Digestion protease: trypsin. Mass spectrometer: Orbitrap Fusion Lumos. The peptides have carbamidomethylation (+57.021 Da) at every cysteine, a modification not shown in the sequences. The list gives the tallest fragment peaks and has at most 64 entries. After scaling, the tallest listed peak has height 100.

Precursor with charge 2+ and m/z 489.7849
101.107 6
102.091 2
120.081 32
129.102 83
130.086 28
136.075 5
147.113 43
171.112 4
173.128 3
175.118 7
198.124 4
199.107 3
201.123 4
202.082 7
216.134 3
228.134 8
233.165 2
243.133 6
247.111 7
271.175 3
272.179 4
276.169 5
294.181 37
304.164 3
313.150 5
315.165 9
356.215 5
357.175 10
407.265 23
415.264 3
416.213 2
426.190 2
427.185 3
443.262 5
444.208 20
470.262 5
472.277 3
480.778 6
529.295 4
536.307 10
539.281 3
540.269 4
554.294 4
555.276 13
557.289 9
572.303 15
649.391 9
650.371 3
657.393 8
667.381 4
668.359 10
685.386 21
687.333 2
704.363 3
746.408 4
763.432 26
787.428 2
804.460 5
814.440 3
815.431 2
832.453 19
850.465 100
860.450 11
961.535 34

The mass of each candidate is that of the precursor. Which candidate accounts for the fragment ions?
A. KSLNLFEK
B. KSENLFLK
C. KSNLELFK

The answer is KSNLELFK, option C. Series b and y, matched ions: 7 for A, 7 for B and 12 for C.

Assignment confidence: confident, 99%
Annotation:
101.107,a1
120.081,imm(F)
129.102,y1-H2O
130.086,y1-NH3
147.113,y1
198.124,b2-H2O
199.107,b2-NH3
202.082,internal-SN
216.134,b2
228.134,internal-NL
243.133,internal-LE
276.169,y2-H2O
294.181,y2
313.150,b3-NH3
315.165,internal-SNL
356.215,internal-LEL
357.175,internal-NLE
407.265,y3
415.264,a4
443.262,b4
444.208,internal-SNLE
470.262,internal-NLEL
480.778,p-H2O++
536.307,y4
554.294,b5-H2O
555.276,b5-NH3
572.303,b5
649.391,y5
657.393,a6
667.381,b6-H2O
668.359,b6-NH3
685.386,b6
746.408,y6-NH3
763.432,y6
804.460,a7
814.440,b7-H2O
815.431,b7-NH3
832.453,b7
850.465,y7